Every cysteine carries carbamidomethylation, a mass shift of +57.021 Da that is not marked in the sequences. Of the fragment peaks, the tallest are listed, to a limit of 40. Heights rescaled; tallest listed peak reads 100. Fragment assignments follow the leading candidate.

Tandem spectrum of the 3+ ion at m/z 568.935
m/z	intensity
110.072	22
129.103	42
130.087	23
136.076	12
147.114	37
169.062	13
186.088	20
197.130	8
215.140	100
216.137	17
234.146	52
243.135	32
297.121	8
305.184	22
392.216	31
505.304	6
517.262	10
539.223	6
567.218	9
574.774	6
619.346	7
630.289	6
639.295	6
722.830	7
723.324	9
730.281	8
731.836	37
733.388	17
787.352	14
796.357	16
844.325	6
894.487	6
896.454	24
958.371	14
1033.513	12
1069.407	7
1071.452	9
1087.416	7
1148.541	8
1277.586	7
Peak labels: 147.11: y1 | 234.15: y2 | 305.18: y3 | 392.22: y4 | 505.30: y5 | 619.35: y6 | 733.39: y7 | 896.45: y8 | 1033.51: y9 | 517.26: y9 2+ | 1148.54: y10 | 574.77: y10 2+ | 1277.59: y11 | 639.30: y11 2+ | 731.84: y13 2+ | 796.36: y14 2+ | 243.14: b2 | 129.10: y1-H2O | 130.09: y1-NH3 | 216.14: y2-H2O | 630.29: y11-H2O 2+ | 722.83: y13-H2O 2+ | 723.32: y13-NH3 2+ | 787.35: y14-H2O 2+ | 215.14: a2 | 186.09: internal GQ | 110.07: immonium H | 136.08: immonium Y
Peptide matches:
1. LEGQEDHYNNLSASK (prob. 99%)
PTMs: none; Monoisotopic mass: 1703.7751 Da; Source protein: Keratin, type I cytoskeletal 19 (KRT19, P08727); Residues: 384-398; Measured neutral mass: 1703.783 Da; Specificity: one end was not made by the enzyme; Residues the ladder does not order: G3-Q4

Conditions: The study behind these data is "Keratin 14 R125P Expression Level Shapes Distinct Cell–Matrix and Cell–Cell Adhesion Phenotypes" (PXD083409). The origin of the sample is Homo sapiens. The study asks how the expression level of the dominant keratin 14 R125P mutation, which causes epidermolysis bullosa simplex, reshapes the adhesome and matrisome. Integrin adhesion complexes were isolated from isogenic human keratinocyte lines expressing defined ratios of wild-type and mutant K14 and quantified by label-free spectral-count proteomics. Experimental condition: material: integrin adhesion complexes from keratinocytes; time: 72 h culture; extract: DTBP-crosslinked integrin adhesion complex isolation, in-gel trypsin digestion. Protease used: trypsin. Analysis was carried out on Q Exactive HF.